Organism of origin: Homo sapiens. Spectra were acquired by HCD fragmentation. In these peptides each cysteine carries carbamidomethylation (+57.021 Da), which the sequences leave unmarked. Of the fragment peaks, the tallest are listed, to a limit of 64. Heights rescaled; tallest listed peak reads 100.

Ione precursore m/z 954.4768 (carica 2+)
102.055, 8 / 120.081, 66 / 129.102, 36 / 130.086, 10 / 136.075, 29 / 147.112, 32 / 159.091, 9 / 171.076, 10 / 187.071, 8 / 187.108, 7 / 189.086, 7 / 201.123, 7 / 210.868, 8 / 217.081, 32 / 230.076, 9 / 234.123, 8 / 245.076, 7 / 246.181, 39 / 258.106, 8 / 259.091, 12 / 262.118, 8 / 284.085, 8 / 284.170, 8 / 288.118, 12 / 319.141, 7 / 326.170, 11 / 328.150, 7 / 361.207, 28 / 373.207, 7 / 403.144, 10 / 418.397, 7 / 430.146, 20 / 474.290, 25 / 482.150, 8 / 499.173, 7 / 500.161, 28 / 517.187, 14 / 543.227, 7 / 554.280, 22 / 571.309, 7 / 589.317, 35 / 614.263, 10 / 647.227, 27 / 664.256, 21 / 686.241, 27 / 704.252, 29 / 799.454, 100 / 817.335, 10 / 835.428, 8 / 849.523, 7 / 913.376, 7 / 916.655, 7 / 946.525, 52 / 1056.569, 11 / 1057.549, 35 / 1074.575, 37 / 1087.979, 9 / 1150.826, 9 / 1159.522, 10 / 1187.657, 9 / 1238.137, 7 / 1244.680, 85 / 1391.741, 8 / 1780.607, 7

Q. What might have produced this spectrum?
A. TDADNFGIQFPLDLDVK
P(correct): 99%
Other candidates: n/a

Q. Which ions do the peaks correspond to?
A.
120.081 imm(F)
129.102 y1-18
130.086 y1-17
147.112 y1
187.071 internal DA
189.086 a2
217.081 b2
230.076 internal DN
234.123 internal NF-28
246.181 y2
262.118 internal NF
288.118 b3
319.141 internal NFG
326.170 internal PLD
361.207 y3
403.144 b4
474.290 y4
499.173 b5-18
500.161 b5-17
517.187 b5
554.280 internal PLDLD
571.309 y5-18
589.317 y5
647.227 b6-17
664.256 b6
704.252 b7-17
799.454 y7
817.335 b8-17
946.525 y8
1056.569 y9-18
1057.549 y9-17
1074.575 y9
1187.657 y10
1244.680 y11
1391.741 y12